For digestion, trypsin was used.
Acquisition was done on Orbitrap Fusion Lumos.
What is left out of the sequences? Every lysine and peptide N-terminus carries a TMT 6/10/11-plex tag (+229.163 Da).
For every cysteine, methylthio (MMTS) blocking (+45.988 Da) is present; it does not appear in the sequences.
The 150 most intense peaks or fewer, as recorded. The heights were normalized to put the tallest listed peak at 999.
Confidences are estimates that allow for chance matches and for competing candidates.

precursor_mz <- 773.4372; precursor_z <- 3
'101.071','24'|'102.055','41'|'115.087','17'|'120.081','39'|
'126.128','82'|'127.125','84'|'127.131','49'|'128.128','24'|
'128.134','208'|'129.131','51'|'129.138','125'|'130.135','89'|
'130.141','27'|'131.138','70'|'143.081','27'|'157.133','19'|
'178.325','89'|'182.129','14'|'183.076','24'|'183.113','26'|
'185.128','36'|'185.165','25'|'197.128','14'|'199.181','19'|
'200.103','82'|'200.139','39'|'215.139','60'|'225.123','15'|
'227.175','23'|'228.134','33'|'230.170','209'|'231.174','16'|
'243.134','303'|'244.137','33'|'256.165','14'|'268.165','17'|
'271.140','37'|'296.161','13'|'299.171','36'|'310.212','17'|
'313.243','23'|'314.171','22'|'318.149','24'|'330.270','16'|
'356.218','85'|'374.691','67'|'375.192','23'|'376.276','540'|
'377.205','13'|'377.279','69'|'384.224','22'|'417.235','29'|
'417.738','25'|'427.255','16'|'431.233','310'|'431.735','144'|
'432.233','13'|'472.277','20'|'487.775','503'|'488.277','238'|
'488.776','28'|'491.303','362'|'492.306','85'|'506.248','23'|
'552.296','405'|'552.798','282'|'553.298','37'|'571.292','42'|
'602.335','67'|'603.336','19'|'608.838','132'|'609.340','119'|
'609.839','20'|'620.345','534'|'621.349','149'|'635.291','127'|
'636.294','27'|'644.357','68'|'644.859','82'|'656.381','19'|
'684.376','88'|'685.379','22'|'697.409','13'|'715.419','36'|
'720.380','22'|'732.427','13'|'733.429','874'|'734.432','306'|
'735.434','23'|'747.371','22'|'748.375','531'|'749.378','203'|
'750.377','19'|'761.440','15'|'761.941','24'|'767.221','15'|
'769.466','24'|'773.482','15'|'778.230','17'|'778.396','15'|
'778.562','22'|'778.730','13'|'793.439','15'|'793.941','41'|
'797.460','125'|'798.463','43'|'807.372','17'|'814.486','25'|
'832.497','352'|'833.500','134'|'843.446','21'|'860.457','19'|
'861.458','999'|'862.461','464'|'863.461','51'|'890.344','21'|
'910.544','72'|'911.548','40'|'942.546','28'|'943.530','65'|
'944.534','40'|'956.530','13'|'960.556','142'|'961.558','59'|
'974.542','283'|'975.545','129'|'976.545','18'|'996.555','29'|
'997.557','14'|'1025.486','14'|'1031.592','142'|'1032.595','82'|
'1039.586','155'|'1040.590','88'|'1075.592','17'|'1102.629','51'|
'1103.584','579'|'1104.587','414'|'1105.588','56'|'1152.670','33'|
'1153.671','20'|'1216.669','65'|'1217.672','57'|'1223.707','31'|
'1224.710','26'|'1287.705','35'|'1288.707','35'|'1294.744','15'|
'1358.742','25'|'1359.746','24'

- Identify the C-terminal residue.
  K, lysine.

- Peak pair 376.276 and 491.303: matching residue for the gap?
  The step is 115.027; aspartate (D) has residue mass 115.027 and matches it.

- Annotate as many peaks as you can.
  y1+ +K (376.28), y2+ +D (491.30), y3+ +E (620.35), y4+ +L (733.43), y5+ +V (832.50), y6+ +Q (960.56), y7+ +A (1031.59), y8+ +A (1102.63), b1+ +M(+15.99) (377.21), b2+ +E (506.25), b3+ +E (635.29), b4+ +L (748.38), b5+ +I (861.46), b6+ +L (974.54), b7+ +E (1103.58), b8+ +L (1216.67), b9+ +A (1287.71), b10+ +A (1358.74), y3-H2O+ (602.34), y4-H2O+ (715.42), y5-H2O+ (814.49), y6-H2O+ (942.55), y6-NH3+ (943.53), b3-CH4SO+ (571.29), b4-CH4SO+ (684.38), b5-CH4SO+ (797.46), b5-H2O+ (843.45), b6-CH4SO+ (910.54), b6-H2O+ (956.53), b7-CH4SO+ (1039.59), b8-CH4SO+ (1152.67), b9-CH4SO+ (1223.71), b10-CH4SO+ (1294.74), a4+ (720.38), a7+ (1075.59), int. AA-CO (115.09), int. AA (143.08), int. LA-CO (157.13), int. LA (185.13), int. LI-CO (199.18), int. AQ (200.10), int. QV-CO (200.14), int. EL-CO (215.14), int. EL-H2O (225.12), int. LI (227.18), int. QV (228.13), int. EL (243.13), int. LAA (256.17), int. AAQ (271.14), int. ELA-H2O (296.16), int. AQV (299.17), int. ELA (314.17), int. ELI (356.22), int. LAAQ (384.22), int. LELA (427.26), immonium Q (101.07), immonium E (102.06), whole tag (230.17), reporter ion (126.13), reporter ion (127.13), reporter ion (127.13), reporter ion (128.13), reporter ion (128.13), reporter ion (129.13), reporter ion (129.14), reporter ion (130.14), reporter ion (130.14), reporter ion (131.14), whole tag 13C (231.17), int. EL 13C (244.14), y1+ 13C (377.28), y2+ 13C (492.31), y3-H2O+ 13C (603.34), y3+ 13C (621.35), b3+ 13C (636.29), b4-CH4SO+ 13C (685.38), y4+ 13C (734.43), y4+ 13C2 (735.43), b4+ 13C (749.38), b4+ 13C2 (750.38), b5-CH4SO+ 13C (798.46), y5+ 13C (833.50), b5+ 13C (862.46), b5+ 13C2 (863.46), b6-CH4SO+ 13C (911.55), y6-NH3+ 13C (944.53), y6+ 13C (961.56), b6+ 13C (975.55), b6+ 13C2 (976.55), y7+ 13C (1032.60), b7-CH4SO+ 13C (1040.59), b7+ 13C (1104.59), b7+ 13C2 (1105.59), b8-CH4SO+ 13C (1153.67), b8+ 13C (1217.67), b9-CH4SO+ 13C (1224.71), b9+ 13C (1288.71), b10+ 13C (1359.75)

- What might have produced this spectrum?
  {"M(+15.99)EELILELAAQVLEDK": 0.99}